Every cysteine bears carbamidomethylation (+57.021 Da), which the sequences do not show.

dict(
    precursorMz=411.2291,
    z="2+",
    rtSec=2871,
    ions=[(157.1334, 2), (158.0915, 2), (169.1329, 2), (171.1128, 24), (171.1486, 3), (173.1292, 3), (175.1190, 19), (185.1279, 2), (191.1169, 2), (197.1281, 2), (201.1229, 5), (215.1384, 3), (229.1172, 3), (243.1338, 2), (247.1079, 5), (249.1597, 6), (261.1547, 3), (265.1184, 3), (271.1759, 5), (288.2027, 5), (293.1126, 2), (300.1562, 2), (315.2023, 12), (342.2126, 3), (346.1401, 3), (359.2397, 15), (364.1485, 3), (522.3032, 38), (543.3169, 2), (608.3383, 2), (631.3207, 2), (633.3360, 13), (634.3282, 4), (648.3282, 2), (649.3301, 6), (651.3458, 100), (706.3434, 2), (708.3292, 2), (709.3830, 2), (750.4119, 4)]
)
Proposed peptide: AVEYAIR
Reliability: secure
Calculated monoisotopic mass: 820.4443 Da; Explained intensity: 79%; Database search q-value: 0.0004; Protein match: Aspartyl/glutamyl-tRNA(Asn/Gln) amidotransferase subunit B (gatB, O66766); Species: Aquifex aeolicus; Observed mass: 820.444 Da; Order taken from the database: none
Explained peaks: 175.1190 = y1+ | 288.2027 = y2+ | 359.2397 = y3+ | 522.3032 = y4+ | 651.3458 = y5+ | 750.4119 = y6+ | 171.1128 = b2+ | 300.1562 = b3+ | 158.0915 = y1-NH3+ | 271.1759 = y2-NH3+ | 342.2126 = y3-NH3+ | 633.3360 = y5-H2O+ | 157.1334 = internal-AI-CO | 185.1279 = internal-AI | 201.1229 = internal-VE-CO | 229.1172 = internal-VE | 265.1184 = internal-EY-CO | 293.1126 = internal-EY | 346.1401 = internal-EYA-H2O | 364.1485 = internal-EYA

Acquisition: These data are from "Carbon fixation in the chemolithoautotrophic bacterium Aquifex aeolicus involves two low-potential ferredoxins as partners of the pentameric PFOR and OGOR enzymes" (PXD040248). Organism of origin: Aquifex aeolicus. Cells lysed, total soluble and membrane proteins solubilised in 5% SDS, trypsin digested on S-Trap micro columns; nano-LC C18 (EASY-spray) on Q Exactive Plus, top-10 data-dependent acquisition, Proteome Discoverer/Sequest search. The protein sample was treated with trypsin for digestion. For these spectra the fragmentation method was HCD.